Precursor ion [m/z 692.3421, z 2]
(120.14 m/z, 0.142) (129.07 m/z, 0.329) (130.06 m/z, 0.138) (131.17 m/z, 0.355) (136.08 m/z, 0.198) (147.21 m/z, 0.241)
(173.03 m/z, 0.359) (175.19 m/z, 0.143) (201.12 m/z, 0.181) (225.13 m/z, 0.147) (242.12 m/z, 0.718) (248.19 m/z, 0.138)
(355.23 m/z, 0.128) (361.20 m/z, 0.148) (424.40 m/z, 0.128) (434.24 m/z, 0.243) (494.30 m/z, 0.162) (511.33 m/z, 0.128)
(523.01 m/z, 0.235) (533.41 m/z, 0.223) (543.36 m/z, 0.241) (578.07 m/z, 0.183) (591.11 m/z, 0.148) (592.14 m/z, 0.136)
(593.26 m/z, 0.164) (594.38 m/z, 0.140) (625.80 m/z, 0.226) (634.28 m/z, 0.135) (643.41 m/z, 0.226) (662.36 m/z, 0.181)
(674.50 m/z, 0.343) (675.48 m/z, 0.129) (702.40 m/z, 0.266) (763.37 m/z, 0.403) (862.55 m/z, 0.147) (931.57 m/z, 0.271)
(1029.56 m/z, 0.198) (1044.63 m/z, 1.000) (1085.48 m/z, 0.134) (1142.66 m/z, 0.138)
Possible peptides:
  LQLS[+79.9663]VTEVGTEK - 98%
PTMs: phosphorylation on S4
Molecular formula: C56H99N14O24P
Calculated mass: 1382.6694 Da
Matched intensity: 57%
Protein match: Afadin (AFDN, P55196)
Protein positions: 421-432
Protein's organism: Homo sapiens
Neutral mass: 1382.670 Da
Residues whose order the peaks leave open: L1-Q2, G9-E11
Peak annotations: {"129.07": "y1-H2O", "147.21": "y1", "225.13": "b2-NH3", "242.12": "b2", "355.23": "b3", "424.40": "b4-H3PO4", "434.24": "y4", "494.30": "a4", "523.01": "y10-H3PO4++", "533.41": "y5", "593.26": "a5", "643.41": "precursor-H3PO4++", "662.36": "y6", "763.37": "y7", "862.55": "y8", "931.57": "y9-H3PO4", "1029.56": "y9", "1044.63": "y10-H3PO4", "1142.66": "y10"}

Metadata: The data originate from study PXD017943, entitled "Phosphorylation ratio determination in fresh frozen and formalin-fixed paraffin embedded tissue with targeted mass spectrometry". Sample: Homo sapiens. Experimental condition: material: formalin-fixed paraffin-embedded brain tissue; clinical group: glioblastoma multiforme. The data come from Orbitrap Fusion Lumos. Fragment masses are of low resolution, good to about 0.5 m/z.